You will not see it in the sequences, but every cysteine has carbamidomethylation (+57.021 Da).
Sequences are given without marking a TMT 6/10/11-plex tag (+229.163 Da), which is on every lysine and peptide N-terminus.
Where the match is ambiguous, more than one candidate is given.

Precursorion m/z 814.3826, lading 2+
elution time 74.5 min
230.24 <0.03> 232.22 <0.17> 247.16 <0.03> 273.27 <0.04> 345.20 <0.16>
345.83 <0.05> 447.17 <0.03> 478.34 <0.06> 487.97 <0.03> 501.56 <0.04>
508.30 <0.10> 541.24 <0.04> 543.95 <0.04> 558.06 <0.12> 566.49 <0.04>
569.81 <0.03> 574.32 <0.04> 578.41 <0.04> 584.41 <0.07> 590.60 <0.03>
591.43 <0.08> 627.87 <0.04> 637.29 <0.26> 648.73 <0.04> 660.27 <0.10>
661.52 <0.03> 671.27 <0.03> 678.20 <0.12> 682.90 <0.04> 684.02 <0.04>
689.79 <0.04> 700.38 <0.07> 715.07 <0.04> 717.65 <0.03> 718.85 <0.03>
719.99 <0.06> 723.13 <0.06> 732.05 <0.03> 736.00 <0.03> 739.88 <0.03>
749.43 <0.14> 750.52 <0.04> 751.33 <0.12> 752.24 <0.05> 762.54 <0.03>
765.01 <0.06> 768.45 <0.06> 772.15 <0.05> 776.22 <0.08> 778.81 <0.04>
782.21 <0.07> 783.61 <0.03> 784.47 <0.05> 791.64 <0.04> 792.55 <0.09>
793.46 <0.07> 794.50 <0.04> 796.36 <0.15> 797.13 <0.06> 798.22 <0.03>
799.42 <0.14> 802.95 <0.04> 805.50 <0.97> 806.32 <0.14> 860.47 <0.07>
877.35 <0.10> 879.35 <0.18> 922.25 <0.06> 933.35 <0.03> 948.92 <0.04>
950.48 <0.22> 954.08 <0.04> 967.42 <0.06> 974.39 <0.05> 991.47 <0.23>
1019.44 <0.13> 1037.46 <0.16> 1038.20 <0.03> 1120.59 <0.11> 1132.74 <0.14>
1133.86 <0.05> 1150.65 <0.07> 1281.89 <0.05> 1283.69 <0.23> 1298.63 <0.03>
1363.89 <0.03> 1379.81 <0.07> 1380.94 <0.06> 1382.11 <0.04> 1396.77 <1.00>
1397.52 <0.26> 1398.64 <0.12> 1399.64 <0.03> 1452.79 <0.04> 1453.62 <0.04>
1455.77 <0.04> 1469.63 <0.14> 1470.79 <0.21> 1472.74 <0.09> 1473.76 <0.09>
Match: DYENQASLMDGR
Confidence in the match: 99%
Formula: C64[13C]4H107N18[15N]O25S
Theoretical neutral mass: 1626.7511 Da
Bonds covered: 10 of 11
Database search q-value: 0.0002
Measured neutral mass: 1626.751 Da
Peaks accounted for:
m/z 1396.77: b10
m/z 805.50: precursor-H2O²⁺
m/z 637.29: b3
m/z 991.47: y9
m/z 1283.69: y11
m/z 950.48: b6
m/z 879.35: b5
m/z 232.22: y2
m/z 345.20: b1
m/z 1037.46: b7
m/z 749.43: y7
m/z 1132.74: b8-H2O
m/z 1019.44: b7-H2O
m/z 678.20: y6
m/z 751.33: b4
m/z 1120.59: y10
m/z 877.35: y8
m/z 508.30: b2
m/z 660.27: y6-H2O
m/z 591.43: y5
m/z 860.47: y8-NH3
m/z 1150.65: b8
m/z 478.34: y4
m/z 752.24: b4 isotope
m/z 1133.86: b8-H2O isotope
m/z 974.39: y9-NH3
m/z 750.52: y7 isotope
m/z 1453.62: b11
m/z 574.32: y5-NH3
m/z 933.35: b6-NH3

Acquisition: Sample origin: Paratrimastix pyriformis. Sample details: material: cells; tmt channels: differential centrifugation subcellular fractions (LOPIT). For digestion, trypsin was used. The peptide ions were fragmented by CID; the mass spectrometer was Orbitrap Fusion. MS2 resolution: low (0.5 m/z tolerance).